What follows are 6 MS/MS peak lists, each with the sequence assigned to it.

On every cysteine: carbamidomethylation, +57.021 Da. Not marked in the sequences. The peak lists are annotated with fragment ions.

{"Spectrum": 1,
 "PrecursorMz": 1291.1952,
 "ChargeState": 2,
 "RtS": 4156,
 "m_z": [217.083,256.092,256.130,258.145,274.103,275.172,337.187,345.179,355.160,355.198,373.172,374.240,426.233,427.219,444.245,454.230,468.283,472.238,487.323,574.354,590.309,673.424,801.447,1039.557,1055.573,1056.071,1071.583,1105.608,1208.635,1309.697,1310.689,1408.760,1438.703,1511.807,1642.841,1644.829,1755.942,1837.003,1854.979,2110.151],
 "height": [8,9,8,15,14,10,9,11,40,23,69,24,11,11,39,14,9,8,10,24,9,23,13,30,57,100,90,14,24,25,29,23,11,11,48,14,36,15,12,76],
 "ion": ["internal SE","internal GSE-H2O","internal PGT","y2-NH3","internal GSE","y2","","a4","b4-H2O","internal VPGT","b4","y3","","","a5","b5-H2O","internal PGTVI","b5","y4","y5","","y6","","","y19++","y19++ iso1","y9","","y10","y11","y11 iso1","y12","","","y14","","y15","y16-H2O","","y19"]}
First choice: VGSEVPGTVISFVTHPWDVSLVQK
Conf.: 99%
Lower-ranked matches: none found
Mods: none | Explained intensity: 86%

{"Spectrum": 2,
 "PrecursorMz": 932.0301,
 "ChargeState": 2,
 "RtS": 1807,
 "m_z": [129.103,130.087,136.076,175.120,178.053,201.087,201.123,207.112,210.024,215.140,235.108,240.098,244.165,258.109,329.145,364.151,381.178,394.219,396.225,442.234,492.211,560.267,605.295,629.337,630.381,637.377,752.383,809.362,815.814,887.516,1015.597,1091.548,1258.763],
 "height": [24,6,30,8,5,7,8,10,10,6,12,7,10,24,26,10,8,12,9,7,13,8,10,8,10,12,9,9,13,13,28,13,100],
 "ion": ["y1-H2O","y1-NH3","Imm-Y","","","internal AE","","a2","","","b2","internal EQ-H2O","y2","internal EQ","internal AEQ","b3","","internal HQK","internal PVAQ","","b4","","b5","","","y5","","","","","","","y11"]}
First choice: YAEQLPVAQIIHQKPK
Conf.: 90%
Lower-ranked matches: none found
Mods: none | Explained intensity: 66%

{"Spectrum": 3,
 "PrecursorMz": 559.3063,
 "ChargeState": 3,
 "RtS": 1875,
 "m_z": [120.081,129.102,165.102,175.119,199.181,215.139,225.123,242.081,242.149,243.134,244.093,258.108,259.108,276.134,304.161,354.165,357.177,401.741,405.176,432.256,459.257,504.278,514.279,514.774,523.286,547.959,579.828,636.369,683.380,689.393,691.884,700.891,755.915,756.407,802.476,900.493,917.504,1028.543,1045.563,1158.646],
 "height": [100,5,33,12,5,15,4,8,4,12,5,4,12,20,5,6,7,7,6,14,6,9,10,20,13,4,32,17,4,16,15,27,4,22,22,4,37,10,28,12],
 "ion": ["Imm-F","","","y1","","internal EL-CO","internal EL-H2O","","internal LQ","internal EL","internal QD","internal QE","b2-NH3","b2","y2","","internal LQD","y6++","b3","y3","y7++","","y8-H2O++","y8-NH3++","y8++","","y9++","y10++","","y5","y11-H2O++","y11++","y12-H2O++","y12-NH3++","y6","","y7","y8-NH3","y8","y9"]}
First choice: FQELLQDLEKKER
Conf.: 99%
Lower-ranked matches: none found
Mods: none | Explained intensity: 87%

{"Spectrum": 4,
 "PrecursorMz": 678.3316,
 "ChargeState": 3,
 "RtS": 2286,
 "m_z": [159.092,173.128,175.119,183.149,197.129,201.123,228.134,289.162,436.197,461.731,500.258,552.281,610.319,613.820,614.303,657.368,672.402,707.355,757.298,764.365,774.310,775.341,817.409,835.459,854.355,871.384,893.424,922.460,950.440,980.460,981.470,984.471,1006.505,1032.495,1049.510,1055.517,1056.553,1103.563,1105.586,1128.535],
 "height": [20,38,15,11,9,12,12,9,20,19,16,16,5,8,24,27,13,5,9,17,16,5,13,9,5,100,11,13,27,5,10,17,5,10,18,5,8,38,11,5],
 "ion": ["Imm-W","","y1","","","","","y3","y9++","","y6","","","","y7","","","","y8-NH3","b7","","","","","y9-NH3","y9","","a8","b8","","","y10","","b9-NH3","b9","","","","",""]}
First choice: LGLHDNNWVLPCNGPGGGR
Conf.: 90%
Lower-ranked matches: none found
Mods: only the fixed ones | Explained intensity: 50%

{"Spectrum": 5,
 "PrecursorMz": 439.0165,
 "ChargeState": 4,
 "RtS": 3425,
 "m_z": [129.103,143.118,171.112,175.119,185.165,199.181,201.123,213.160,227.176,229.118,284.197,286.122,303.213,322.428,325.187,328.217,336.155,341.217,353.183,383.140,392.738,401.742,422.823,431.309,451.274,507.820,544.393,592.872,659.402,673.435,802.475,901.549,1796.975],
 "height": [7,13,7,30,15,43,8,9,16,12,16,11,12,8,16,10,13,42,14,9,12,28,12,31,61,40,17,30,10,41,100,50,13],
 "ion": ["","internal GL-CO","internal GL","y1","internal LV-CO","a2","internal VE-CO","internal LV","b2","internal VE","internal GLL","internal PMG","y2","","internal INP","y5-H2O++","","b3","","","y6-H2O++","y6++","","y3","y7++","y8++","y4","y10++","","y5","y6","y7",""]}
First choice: IINPMGLLVEELKKR
Conf.: 99%
Lower-ranked matches: none found
Mods: none | Explained intensity: 89%

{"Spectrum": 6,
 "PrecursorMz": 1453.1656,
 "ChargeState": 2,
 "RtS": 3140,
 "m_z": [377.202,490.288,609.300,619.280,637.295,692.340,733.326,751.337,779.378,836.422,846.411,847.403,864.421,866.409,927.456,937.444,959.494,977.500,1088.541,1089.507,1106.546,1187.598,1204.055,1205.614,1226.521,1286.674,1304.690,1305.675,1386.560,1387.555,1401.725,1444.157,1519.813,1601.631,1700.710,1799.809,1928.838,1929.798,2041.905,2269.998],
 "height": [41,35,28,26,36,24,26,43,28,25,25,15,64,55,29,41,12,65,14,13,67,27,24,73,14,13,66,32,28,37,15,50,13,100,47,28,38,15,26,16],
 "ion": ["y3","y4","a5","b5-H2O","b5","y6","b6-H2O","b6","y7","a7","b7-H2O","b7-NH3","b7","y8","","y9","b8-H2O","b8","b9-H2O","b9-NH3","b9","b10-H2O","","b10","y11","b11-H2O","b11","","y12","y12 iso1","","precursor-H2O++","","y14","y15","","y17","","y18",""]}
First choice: EQELHNLLEVVSQCCEASSSDITEK
Conf.: 99%
Lower-ranked matches: none found
Mods: only the fixed ones | Explained intensity: 87%

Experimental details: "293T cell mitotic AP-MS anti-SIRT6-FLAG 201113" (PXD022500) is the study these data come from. The biological material was derived from Homo sapiens. Conditions of this sample: strain: HEK293T; material: cells; treatment: paclitaxel (mitotic arrest); time: mitosis; medium: DMEM with 10% fetal bovine serum; extract: anti-FLAG immunoprecipitation, in-gel digest. Cleaved with trypsin. Spectra from Q Exactive HF, fragmentation method HCD.